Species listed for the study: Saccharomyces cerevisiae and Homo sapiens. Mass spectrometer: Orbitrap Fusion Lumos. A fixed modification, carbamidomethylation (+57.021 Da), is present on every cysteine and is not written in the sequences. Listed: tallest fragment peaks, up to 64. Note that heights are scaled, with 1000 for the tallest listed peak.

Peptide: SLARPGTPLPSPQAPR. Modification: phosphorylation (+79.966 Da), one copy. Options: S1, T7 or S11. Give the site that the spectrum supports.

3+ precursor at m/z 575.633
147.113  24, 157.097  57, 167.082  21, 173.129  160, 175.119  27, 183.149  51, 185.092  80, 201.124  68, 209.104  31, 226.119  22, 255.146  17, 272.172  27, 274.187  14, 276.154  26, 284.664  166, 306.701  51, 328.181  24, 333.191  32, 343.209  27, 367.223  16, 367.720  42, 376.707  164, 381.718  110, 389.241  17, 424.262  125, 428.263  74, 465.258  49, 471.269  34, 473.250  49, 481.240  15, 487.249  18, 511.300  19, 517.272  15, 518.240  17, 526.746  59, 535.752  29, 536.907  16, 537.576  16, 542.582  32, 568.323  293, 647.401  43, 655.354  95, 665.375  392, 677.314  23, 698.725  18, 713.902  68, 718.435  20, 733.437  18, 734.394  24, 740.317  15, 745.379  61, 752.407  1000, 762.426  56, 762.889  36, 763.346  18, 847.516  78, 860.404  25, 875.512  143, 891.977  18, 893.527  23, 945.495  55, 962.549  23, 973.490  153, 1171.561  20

Evidence: y7++ at 376.707, y7 at 752.407 and b9 at 973.490. Fits T7. Does not fit S11. b2 at 201.124, b4 at 428.263 and y14++ at 762.889: consistent with T7, not with S1. The position is T7, as in SLARPGT(ph)PLPSPQAPR.

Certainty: very strong
Annotation: 157.097 [int PS-CO], 167.082 [int PS-H2O], 173.129 [a2], 175.119 [y1], 185.092 [int PS], 201.124 [b2], 226.119 [int PQ], 255.146 [y2-NH3], 272.172 [y2], 276.154 [y5-NH3++], 284.664 [y5++], 328.181 [y6++], 333.191 [b7-H3PO4++], 343.209 [y3], 376.707 [y7++], 381.718 [b8-H3PO4++], 428.263 [b4], 471.269 [y4], 481.240 [int PSPQA], 487.249 [b9++], 568.323 [y5], 655.354 [y6], 665.375 [b7-H3PO4], 713.902 [y14-H3PO4++], 734.394 [y7-H2O], 752.407 [y7], 762.426 [b8-H3PO4], 762.889 [y14++], 763.346 [b7], 860.404 [b8], 875.512 [b9-H3PO4], 945.495 [a9], 962.549 [y9], 973.490 [b9]